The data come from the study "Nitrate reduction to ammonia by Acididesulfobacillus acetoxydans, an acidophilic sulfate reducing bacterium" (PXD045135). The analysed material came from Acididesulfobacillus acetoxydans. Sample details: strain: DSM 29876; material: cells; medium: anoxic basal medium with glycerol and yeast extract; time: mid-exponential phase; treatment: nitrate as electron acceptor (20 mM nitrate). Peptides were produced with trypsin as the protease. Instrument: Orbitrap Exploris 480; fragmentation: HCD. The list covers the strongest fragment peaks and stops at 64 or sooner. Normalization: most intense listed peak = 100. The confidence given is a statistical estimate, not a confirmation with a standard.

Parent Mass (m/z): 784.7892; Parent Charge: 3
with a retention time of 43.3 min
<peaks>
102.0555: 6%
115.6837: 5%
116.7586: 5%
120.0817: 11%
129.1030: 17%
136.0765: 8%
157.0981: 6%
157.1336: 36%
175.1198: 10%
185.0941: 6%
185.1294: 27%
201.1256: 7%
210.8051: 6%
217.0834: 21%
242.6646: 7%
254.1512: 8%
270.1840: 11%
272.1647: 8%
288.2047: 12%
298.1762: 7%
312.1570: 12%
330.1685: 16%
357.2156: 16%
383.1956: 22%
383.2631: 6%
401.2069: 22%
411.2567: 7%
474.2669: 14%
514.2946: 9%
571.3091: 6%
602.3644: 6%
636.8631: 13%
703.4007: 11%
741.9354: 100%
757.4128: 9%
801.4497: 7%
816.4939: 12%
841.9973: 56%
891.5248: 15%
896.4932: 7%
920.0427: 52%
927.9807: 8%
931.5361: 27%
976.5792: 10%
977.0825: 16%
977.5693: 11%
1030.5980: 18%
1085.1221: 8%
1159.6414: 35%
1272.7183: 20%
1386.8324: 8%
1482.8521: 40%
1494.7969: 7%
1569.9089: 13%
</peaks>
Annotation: 175.1198 = y1 +R, 288.2047 = y2 +I, 474.2669 = y4 +GE, 602.3644 = y5 +K, 703.4007 = y6 +T, 816.4939 = y7 +L, 931.5361 = y8 +D, 1030.5980 = y9 +V, 1159.6414 = y10 +E, 1272.7183 = y11 +L, 636.8631 = y11²⁺, 1482.8521 = y13 +PL, 741.9354 = y13²⁺, 1569.9089 = y14 +S, 841.9973 = y15²⁺ +L, 891.5248 = y16²⁺ +V, 920.0427 = y17²⁺ +G, 976.5792 = y18²⁺ +L, 185.1294 = b2 +AL, 272.1647 = b3 +S, 401.2069 = b4 +E, 514.2946 = b5 +L, 571.3091 = b6 +G, 254.1512 = b3-H2O, 383.1956 = b4-H2O, 157.1336 = a2, 129.1030 = internal GV-CO, 157.0981 = internal GV, 185.0941 = internal SP, 201.1256 = internal LS, 217.0834 = internal SE, 270.1840 = internal LGV, 298.1762 = internal LSP, 312.1570 = internal LSE-H2O, 330.1685 = internal LSE, 357.2156 = internal GVLS, 102.0555 = immonium E, 977.0825 = y18²⁺ M+1
Match: ALSELGVLSPLLEVDLTKGEIR
Estimated probability: 0.99
Not ruled out: n/a
PTMs: none | Chemical formula: C105H182N26O34 | Calculated monoisotopic mass: 2351.3312 Da | Intensity explained: 86% | Cleavages seen: 18 of 21 | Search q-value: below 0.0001 | Protein match: NAD synthase (DEACI_2545, A0A8S0Y3A7) | Protein's organism: Acididesulfobacillus acetoxydans | Observed mass: 2351.346 Da | Residues whose order the peaks leave open: A1-L2, P10-L11, G19-E20